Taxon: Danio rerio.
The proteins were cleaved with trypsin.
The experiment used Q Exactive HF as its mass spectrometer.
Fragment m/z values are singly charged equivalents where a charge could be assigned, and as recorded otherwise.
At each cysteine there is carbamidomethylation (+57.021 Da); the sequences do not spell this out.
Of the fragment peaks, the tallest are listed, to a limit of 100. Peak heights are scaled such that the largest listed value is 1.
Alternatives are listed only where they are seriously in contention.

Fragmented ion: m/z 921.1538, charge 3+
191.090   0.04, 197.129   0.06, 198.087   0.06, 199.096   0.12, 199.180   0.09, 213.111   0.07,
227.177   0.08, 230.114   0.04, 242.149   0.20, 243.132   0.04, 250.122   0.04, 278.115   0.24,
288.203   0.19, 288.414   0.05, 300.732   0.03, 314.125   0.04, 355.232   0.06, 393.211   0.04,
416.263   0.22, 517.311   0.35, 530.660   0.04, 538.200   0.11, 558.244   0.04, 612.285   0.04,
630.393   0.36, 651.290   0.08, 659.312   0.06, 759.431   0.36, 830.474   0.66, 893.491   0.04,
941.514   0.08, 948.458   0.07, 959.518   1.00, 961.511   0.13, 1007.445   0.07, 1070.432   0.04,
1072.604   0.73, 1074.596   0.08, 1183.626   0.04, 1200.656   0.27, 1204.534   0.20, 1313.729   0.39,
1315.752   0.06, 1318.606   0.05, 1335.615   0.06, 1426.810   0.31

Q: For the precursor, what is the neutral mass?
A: Take the m/z, subtract 1.00728, multiply what remains by 3, and you get 2760.440 Da.

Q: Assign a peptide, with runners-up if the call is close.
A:
  YNMEIENLNTIILQLEAELTQLR (confidence 99%)

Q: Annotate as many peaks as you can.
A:
199.18	internal-II-28
227.18	internal-II
230.11	internal-TQ
242.15	internal-LQ
243.13	internal-EI
250.12	a2
278.12	b2
288.20	y2
355.23	internal-ILQ
416.26	y3
517.31	y4
538.20	b4
630.39	y5
651.29	b5
759.43	y6
830.47	y7
941.51	y8-18
959.52	y8
1007.45	b8
1072.60	y9
1183.63	y10-17
1200.66	y10
1204.53	b10-18
1313.73	y11
1318.61	b11-17
1335.62	b11
1426.81	y12

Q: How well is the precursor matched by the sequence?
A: Error in ppm: +1.0 (calculated m/z 921.1529).

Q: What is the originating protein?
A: Keratin, type I cytoskeletal 18 (krt18, Q7ZTS4), residues 335 to 357 (shared; other genes: 1).

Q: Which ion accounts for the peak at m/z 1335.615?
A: m/z 1335.615 = b11; the first 11 residues (YNMEIENLNTI), charge 1+.

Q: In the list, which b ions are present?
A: b2, b4, b5, b8 and b11.